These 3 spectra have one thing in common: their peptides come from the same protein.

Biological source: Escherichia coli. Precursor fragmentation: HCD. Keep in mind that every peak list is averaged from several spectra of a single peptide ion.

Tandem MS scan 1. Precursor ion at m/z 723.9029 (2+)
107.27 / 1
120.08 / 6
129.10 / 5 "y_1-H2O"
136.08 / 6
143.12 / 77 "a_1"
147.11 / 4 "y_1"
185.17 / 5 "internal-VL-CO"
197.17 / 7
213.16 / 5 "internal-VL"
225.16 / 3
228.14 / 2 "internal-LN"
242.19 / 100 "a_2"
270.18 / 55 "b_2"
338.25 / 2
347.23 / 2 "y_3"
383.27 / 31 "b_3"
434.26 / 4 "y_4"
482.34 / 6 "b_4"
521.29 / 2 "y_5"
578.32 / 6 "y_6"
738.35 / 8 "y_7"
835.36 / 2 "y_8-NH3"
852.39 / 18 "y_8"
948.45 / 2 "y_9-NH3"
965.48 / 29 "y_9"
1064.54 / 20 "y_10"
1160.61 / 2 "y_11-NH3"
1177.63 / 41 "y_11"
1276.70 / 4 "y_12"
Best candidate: [+57.0215]-LVLVLNC[+57.0215]GSSSLK, 0.99

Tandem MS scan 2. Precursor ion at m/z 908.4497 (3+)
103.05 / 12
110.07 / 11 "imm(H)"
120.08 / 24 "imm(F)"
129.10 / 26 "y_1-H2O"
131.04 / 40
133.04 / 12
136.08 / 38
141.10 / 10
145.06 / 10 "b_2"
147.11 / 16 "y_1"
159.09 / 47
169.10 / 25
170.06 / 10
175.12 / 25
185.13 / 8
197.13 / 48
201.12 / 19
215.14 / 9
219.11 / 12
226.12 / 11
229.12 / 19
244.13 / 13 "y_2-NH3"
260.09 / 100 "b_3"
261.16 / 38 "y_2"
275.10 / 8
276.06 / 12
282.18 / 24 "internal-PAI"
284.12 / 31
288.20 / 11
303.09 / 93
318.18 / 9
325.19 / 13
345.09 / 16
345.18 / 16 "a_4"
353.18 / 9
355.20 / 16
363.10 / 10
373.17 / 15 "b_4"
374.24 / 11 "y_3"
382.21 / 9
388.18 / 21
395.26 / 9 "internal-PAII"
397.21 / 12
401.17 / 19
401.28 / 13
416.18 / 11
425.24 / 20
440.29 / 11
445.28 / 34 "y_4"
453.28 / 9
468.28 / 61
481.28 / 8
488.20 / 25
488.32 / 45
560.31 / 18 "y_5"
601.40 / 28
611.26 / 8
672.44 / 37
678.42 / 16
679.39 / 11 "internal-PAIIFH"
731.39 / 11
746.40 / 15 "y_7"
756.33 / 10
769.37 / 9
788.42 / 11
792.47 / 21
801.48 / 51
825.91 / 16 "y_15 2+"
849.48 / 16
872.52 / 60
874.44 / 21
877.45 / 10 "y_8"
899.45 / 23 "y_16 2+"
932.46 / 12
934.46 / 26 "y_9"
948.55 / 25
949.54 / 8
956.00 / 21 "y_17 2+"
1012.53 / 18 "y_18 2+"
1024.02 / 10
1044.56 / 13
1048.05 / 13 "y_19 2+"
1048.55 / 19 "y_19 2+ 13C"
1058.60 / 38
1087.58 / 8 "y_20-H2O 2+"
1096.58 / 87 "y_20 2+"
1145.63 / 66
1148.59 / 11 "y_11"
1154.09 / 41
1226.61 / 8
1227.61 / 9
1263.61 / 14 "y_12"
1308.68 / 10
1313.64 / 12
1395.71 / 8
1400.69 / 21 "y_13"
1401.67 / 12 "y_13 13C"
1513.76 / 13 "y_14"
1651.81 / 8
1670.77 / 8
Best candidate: SGDID[+43.9898]PAIIFHLHDTLGMSVDAINK, 0.99

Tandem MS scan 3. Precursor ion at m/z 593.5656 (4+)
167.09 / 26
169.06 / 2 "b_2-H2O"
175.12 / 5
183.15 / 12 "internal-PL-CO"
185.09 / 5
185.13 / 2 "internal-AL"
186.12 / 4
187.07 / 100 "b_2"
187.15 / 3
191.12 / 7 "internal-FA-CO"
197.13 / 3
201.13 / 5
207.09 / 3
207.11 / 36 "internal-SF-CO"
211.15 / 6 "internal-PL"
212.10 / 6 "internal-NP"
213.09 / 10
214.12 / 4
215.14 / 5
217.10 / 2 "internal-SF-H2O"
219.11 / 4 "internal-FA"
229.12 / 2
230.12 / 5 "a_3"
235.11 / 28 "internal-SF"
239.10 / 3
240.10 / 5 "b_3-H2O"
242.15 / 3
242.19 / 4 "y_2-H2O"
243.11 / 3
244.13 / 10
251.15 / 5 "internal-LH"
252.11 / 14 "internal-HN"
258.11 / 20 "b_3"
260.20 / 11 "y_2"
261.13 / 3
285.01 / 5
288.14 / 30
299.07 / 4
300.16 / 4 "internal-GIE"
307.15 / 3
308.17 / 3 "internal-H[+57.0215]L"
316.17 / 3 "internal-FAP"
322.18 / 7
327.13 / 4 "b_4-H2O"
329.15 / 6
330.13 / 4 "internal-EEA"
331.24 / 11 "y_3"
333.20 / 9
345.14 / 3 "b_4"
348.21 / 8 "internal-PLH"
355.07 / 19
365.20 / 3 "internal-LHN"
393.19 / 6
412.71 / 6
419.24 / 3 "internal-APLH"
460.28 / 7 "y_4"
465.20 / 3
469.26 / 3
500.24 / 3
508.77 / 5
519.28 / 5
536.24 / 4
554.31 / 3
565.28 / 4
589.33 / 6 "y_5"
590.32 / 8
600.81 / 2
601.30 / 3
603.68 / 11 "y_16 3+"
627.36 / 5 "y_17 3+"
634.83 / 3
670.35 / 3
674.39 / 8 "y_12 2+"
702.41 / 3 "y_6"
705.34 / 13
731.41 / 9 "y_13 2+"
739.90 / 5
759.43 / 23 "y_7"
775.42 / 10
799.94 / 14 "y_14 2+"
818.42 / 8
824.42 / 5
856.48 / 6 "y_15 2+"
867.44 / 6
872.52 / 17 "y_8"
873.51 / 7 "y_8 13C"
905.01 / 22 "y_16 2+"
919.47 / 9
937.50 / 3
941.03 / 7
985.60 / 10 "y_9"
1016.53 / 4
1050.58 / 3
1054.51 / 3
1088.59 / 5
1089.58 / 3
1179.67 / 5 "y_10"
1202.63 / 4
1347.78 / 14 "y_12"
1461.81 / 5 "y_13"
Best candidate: DAASFAPLHNPAH[+57.0215]LIGIEEALK, 0.99

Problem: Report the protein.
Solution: Acetate kinase (ackA, P0A6A3).

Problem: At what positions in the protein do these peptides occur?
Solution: LVLVLNCGSSSLK (5-17), DAASFAPLHNPAHLIGIEEALK (115-136), SGDIDPAIIFHLHDTLGMSVDAINK (244-268).

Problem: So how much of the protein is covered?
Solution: They account for 60 of the protein's 400 residues (15%).